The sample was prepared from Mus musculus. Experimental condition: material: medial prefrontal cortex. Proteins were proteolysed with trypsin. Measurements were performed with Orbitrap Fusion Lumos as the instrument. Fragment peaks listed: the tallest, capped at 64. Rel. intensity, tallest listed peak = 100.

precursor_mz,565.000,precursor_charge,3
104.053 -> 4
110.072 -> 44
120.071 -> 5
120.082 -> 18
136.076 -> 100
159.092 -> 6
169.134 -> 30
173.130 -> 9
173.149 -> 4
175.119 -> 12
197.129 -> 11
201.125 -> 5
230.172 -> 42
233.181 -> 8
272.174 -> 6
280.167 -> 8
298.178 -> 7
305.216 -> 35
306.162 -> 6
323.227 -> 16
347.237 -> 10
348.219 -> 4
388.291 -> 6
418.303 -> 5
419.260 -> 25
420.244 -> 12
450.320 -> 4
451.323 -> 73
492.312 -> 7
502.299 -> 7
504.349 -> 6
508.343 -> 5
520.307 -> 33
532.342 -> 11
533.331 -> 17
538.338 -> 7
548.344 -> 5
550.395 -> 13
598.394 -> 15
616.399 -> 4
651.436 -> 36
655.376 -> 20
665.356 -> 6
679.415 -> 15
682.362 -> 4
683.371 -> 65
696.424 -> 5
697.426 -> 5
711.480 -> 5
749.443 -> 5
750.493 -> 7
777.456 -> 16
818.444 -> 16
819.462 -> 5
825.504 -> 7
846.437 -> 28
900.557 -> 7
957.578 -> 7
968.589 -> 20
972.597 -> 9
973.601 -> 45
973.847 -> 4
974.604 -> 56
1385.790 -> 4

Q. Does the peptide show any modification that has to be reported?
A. Yes, modified as follows: a TMTpro tag on the N-terminus and a TMTpro tag on K10.

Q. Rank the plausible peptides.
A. (tmtpro)-GGTYYPVTVK(tmtpro)
Probability: 0.99

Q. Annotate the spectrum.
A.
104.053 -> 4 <unassigned>
110.072 -> 44 <unassigned>
120.071 -> 5 <unassigned>
120.082 -> 18 <unassigned>
136.076 -> 100 <Y immonium>
159.092 -> 6 <unassigned>
169.134 -> 30 <unassigned>
173.130 -> 9 <unassigned>
173.149 -> 4 <unassigned>
175.119 -> 12 <unassigned>
197.129 -> 11 <unassigned>
201.125 -> 5 <unassigned>
230.172 -> 42 <unassigned>
233.181 -> 8 <unassigned>
272.174 -> 6 <unassigned>
280.167 -> 8 <int. PVT-H2O>
298.178 -> 7 <int. PVT>
305.216 -> 35 <intact tag>
306.162 -> 6 <unassigned>
323.227 -> 16 <unassigned>
347.237 -> 10 <unassigned>
348.219 -> 4 <unassigned>
388.291 -> 6 <unassigned>
418.303 -> 5 <unassigned>
419.260 -> 25 <b2>
420.244 -> 12 <unassigned>
450.320 -> 4 <unassigned>
451.323 -> 73 <y1>
492.312 -> 7 <a3>
502.299 -> 7 <b3-H2O>
504.349 -> 6 <unassigned>
508.343 -> 5 <unassigned>
520.307 -> 33 <b3>
532.342 -> 11 <unassigned>
533.331 -> 17 <unassigned>
538.338 -> 7 <unassigned>
548.344 -> 5 <unassigned>
550.395 -> 13 <y2>
598.394 -> 15 <unassigned>
616.399 -> 4 <unassigned>
651.436 -> 36 <y3>
655.376 -> 20 <a4>
665.356 -> 6 <b4-H2O>
679.415 -> 15 <unassigned>
682.362 -> 4 <unassigned>
683.371 -> 65 <b4>
696.424 -> 5 <unassigned>
697.426 -> 5 <unassigned>
711.480 -> 5 <unassigned>
749.443 -> 5 <unassigned>
750.493 -> 7 <unassigned>
777.456 -> 16 <unassigned>
818.444 -> 16 <a5>
819.462 -> 5 <unassigned>
825.504 -> 7 <unassigned>
846.437 -> 28 <b5>
900.557 -> 7 <unassigned>
957.578 -> 7 <unassigned>
968.589 -> 20 <unassigned>
972.597 -> 9 <unassigned>
973.601 -> 45 <unassigned>
973.847 -> 4 <unassigned>
974.604 -> 56 <unassigned>
1385.790 -> 4 <unassigned>

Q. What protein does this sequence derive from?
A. Methylcrotonoyl-CoA carboxylase beta chain, mitochondrial (Mccc2, Q3ULD5), residues 142 to 151.

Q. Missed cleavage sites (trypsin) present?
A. None.